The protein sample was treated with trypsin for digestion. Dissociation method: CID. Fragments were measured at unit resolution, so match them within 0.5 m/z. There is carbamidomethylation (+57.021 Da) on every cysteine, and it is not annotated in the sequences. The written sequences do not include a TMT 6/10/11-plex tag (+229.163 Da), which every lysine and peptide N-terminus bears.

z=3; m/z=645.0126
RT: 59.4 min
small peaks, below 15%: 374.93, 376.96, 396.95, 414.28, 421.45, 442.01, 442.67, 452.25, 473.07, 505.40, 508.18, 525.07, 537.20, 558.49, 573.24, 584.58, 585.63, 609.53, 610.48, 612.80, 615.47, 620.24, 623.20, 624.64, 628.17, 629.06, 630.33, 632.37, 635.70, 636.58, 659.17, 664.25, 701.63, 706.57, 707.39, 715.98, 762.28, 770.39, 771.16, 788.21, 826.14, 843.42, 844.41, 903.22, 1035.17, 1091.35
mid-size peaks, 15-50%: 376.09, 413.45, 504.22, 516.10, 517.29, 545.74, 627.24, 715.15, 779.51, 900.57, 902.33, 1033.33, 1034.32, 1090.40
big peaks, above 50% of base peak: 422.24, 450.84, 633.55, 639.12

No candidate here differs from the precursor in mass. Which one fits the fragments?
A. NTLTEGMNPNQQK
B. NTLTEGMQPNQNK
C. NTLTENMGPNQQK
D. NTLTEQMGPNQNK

Option C. Matched fragment ions of the b and y series: 10 for A, 5 for B, 15 for C and 5 for D.

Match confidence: almost certain
Annotation:
y1	376.09
y2	504.22
y3	632.37
y5	843.42
y5^2	422.24
y6	900.57
y6^2	450.84
y7^2	516.10
y8^2	573.24
b4	659.17
b5	788.21
b6	902.33
b7	1033.33
b7^2	517.29
b8	1090.40
b8^2	545.74
b11^2	715.15
b12^2	779.51
b5-18 or b12-18^2	770.39
precursor-18^3	639.12
y1 13C	376.96
y2 13C	505.40
y5 13C	844.41
b6 13C	903.22
b7 13C	1034.32
b8 13C	1091.35